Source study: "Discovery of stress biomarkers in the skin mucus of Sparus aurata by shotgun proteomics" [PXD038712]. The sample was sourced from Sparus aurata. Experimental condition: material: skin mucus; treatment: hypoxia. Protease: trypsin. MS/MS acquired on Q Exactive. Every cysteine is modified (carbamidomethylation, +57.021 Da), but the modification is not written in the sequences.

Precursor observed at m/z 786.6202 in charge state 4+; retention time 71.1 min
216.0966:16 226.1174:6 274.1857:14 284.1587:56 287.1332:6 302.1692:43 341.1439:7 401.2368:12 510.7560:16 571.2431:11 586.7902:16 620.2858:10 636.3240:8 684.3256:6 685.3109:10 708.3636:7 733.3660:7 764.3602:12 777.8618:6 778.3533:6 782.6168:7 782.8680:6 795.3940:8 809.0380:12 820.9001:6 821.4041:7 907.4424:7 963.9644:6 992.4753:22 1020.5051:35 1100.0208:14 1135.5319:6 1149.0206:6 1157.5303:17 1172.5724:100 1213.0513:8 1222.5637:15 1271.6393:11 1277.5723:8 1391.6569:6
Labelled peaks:
* 1277.5723 = y11+
* 764.3602 = y13++ +HL
* 820.9001 = y14++ +L
* 963.9644 = y17++ +NTA
* 992.4753 = y18++ +G
* 1100.0208 = y20++ +SQ
* 1157.5303 = y21++ +D
* 216.0966 = b2+ +QS
* 287.1332 = b3+ +A
* 1149.0206 = y21-NH3++
* 1213.0513 = y22-NH3++
* 571.2431 = b6-H2O+
* 684.3256 = b7-H2O+
* 685.3109 = b7-NH3+
* 821.4041 = y14++ isotope
Likeliest peptide: QSASTNIQDSQGNTALHLACDEERVEAAK
ID confidence: fairly high, 90%
Alternative assignments: -
Modified residues: only the fixed ones
Calculated monoisotopic mass: 3142.4585 Da
Precursor error: -2.2 ppm
Matched intensity: 27%
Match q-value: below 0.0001
Measured neutral mass: 3142.452 Da
Order not fixed by the main ion series: Q1-S2, S4-Q8, S10-Q11, N13-A15, H17-L18, A19-K29
Probably mixed in: TTVVPDQVLGTDAEK (2+), giving b3+ 302.1692, b4+ 401.2368, y6+ 620.2858, y7+ 733.3660, y11+ 1172.5724, y12+ 1271.6393